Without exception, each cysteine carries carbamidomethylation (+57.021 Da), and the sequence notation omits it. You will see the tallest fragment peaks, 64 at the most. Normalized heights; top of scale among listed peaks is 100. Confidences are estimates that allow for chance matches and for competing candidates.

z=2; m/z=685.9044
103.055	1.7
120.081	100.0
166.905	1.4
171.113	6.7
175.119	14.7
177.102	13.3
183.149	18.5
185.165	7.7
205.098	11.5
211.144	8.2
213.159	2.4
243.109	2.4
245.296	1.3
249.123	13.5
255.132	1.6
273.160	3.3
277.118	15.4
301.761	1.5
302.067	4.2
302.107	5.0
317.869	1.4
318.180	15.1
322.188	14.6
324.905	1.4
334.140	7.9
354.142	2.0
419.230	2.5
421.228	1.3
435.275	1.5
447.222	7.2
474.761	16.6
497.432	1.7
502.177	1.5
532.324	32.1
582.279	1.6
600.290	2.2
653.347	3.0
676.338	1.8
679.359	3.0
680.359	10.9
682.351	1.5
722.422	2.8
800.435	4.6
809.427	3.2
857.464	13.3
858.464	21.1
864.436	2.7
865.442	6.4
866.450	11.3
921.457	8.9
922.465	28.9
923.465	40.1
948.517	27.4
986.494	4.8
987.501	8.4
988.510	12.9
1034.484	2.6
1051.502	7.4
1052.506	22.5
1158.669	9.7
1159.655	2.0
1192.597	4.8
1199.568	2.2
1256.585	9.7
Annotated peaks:
175.119: y1
322.188: y2
435.275: y3
532.324: y4
171.113: b2
120.081: imm. F
Possible sequences:
- LGIAEELIPLFR, 0.90
Theoretical neutral mass: 1369.7969 Da
Bonds covered: 5 of 11
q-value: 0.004
Protein match: Acetyl-CoA carboxylase, mitochondrial (HFA1, P32874)
Residues: 1674-1685
Protein's organism: Saccharomyces cerevisiae
Observed mass: 1369.794 Da
Residues the ladder does not order: L1-G2, I3-I8

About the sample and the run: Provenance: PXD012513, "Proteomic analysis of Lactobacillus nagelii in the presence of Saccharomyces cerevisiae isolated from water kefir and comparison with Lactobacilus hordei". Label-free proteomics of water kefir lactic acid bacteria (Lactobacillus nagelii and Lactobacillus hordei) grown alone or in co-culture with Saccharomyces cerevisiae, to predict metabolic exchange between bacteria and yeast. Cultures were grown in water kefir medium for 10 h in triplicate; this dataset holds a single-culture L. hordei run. Conditions of this sample: organism: Liquorilactobacillus hordei; strain: TMW 1.1822; material: whole culture cells; treatment: none (single culture); time: 10 hour; medium: water kefir medium. The enzyme used for digestion was trypsin. Instrument: Q Exactive HF (fragmentation by HCD).